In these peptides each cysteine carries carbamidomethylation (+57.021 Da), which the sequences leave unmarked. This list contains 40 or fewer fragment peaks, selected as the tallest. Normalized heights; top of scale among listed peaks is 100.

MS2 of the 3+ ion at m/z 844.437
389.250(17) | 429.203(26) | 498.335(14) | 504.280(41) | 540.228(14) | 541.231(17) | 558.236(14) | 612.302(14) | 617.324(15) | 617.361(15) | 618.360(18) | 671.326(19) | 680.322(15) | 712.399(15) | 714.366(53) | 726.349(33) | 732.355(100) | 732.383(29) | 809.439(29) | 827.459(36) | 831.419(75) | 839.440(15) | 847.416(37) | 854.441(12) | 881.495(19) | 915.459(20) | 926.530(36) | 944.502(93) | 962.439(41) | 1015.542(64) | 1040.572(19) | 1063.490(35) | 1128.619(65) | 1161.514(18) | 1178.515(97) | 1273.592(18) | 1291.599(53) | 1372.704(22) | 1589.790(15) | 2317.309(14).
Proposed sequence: VITAITNNVNSLIDTDDDLDTLR
Match confidence: firm, 99%
Modified residues: none; Theoretical neutral mass: 2530.2762 Da; Explained intensity: 36%; Precursor neutral mass: 2530.289 Da
Peak labels:
1178.515  y10
1291.599  y11
504.280  y4
962.439  y8
847.416  y7
827.459  b8
926.530  b9
1063.490  y9
732.383  y6
1040.572  b10
1273.592  y11-18
389.250  y3
617.361  y5
Another precursor seems to contribute: ELADELALVDVVEDR, 2+, precursor 843.43. Ions: b5 558.236, y5 617.324, b6 671.326, y6 732.355, y7 831.419, y8 944.502, y9 1015.542, y10 1128.619

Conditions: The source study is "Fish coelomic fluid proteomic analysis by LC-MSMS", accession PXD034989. Digestion enzyme: trypsin. Run on timsTOF Pro.